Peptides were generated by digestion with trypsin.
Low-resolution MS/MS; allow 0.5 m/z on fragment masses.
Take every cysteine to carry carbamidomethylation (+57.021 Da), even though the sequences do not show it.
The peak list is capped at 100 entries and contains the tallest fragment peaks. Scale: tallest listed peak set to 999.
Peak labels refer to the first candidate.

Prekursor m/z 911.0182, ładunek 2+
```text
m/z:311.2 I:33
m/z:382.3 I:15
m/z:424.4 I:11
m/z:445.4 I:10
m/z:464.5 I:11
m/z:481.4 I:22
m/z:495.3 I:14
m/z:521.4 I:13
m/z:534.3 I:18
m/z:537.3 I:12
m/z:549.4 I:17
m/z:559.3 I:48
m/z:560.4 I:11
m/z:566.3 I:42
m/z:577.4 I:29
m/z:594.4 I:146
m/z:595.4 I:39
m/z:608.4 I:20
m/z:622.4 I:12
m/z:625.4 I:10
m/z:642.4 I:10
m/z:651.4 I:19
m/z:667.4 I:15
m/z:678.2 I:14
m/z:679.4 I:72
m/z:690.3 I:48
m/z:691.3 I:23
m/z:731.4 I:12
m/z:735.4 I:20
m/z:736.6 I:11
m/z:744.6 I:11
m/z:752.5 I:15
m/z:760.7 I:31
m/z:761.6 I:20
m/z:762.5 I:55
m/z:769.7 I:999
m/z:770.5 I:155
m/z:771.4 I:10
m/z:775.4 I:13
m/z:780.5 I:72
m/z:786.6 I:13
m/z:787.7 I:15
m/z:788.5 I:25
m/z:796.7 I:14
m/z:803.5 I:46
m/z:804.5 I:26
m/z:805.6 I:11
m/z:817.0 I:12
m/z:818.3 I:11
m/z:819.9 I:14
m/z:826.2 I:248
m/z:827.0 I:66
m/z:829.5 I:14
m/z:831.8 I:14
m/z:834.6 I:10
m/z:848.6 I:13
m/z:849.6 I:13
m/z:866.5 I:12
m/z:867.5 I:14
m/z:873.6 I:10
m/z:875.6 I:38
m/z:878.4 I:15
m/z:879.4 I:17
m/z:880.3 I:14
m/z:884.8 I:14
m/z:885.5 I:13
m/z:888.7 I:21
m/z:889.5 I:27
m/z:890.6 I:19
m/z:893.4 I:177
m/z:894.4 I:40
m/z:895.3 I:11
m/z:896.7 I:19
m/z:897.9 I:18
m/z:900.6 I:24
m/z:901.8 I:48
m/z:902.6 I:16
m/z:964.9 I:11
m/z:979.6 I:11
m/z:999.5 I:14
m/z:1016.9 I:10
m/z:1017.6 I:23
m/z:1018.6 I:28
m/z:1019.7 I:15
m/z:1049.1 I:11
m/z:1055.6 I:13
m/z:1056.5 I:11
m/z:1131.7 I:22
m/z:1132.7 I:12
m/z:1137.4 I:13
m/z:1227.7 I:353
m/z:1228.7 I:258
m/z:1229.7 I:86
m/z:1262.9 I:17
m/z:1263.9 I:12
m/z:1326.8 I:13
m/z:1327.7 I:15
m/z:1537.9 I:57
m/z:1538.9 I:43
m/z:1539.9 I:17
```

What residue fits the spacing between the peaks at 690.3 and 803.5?
Between the peaks lies a gap of 113.2, matching leucine or isoleucine (L/I), for which the residue mass is 113.1.

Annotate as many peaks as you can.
[(559.3, "y7"), (690.3, "y8 +M"), (803.5, "y9 +I"), (1017.6, "y11 +TL"), (1227.7, "y13 +PI"), (1537.9, "y16 +PNV"), (769.7, "y16²⁺"), (826.2, "y17²⁺ +L"), (875.6, "y18²⁺ +V"), (594.4, "b6"), (804.5, "b8 +PI"), (1018.6, "b10 +TL"), (1131.7, "b11 +I"), (577.4, "b6-NH3"), (566.3, "a6"), (560.4, "y7 M+1"), (595.4, "b6 M+1"), (805.6, "b8 M+1"), (1019.7, "b10 M+1"), (1132.7, "b11 M+1"), (1228.7, "y13 M+1"), (1538.9, "y16 M+1")]

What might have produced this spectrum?
AVLPNVPITLIMGGPGSGK
Probability correct: 99%

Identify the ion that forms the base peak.
Ion: y16²⁺. m/z: 769.7. Corresponds to the last 16 residues (PNVPITLIMGGPGSGK), charge 2+.